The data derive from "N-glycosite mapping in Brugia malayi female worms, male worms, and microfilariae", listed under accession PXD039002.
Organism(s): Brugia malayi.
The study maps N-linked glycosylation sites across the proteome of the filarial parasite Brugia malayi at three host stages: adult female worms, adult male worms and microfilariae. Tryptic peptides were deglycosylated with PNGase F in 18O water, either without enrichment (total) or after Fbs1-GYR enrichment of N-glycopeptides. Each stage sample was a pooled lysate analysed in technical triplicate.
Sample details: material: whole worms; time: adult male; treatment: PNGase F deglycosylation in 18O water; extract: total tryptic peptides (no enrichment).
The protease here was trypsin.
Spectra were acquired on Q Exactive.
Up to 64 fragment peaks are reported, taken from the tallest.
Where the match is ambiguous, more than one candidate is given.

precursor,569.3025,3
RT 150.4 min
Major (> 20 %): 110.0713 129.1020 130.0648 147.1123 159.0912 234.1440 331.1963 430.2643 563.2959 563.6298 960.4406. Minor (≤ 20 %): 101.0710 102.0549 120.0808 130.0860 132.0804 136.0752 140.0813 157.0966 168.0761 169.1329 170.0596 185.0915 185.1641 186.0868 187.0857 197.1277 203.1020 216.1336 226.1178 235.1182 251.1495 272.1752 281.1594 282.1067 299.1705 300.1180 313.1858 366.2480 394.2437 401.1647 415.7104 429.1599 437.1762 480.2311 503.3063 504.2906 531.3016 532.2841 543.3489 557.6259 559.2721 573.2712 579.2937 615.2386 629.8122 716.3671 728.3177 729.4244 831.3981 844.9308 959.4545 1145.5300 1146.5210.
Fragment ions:
- y1 +K, 147.1123
- y2 +S, 234.1440
- y3 +P, 331.1963
- y4 +V, 430.2643
- y5 +I, 543.3489
- y5++, 272.1752
- y6 +W, 729.4244
- y10++, 579.2937
- b2 +QG, 186.0868
- b3 +L, 299.1705
- y1-H2O, 129.1020
- y1-NH3, 130.0860
- y2-H2O, 216.1336
- y3-H2O, 313.1858
- y3-H2O++, 157.0966
- b2-H2O, 168.0761
- b3-H2O, 281.1594
- b4-H2O, 394.2437
- b5-H2O, 531.3016
- b5-NH3, 532.2841
- b7-NH3, 716.3671
- b8-NH3, 831.3981
- b8-H2O++, 415.7104
- b9-H2O, 959.4545
- b9-NH3, 960.4406
- b9-H2O++, 480.2311
- b10-H2O, 1145.5300
- b10-NH3, 1146.5210
- b10-H2O++, 573.2712
- b11-H2O++, 629.8122
- a1, 101.0710
- parent-H2O+++, 563.2959
- parent-NH3+++, 563.6298
- internal-VP-CO, 169.1329
- internal-PS, 185.0915
- internal-VP, 197.1277
- internal-HP, 235.1182
- internal-IH, 251.1495
- internal-PSD-H2O, 282.1067
- internal-PSD, 300.1180
- internal-PSDE, 429.1599
- internal-HPSD, 437.1762
- internal-PSDEW, 615.2386
- internal-PSDEWI, 728.3177
- Imm-E, 102.0549
- Imm-H, 110.0713
- Imm-W, 159.0912
Likeliest peptide: QGLIHPSDEWIVPSK
How sure: near certain, 99%
Runners-up: none
Modified residues: none
Elemental formula: C78H120N20O23
Share of listed intensity explained: 87%
Cleavages seen: 9 of 14
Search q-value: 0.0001
Source protein: Calponin-homology (CH) domain-containing protein (Bm7639, A0A4E9FH07)
Observed mass: 1704.886 Da
Order not shown by the fragments: Q1-G2, I4-H5, P6-E9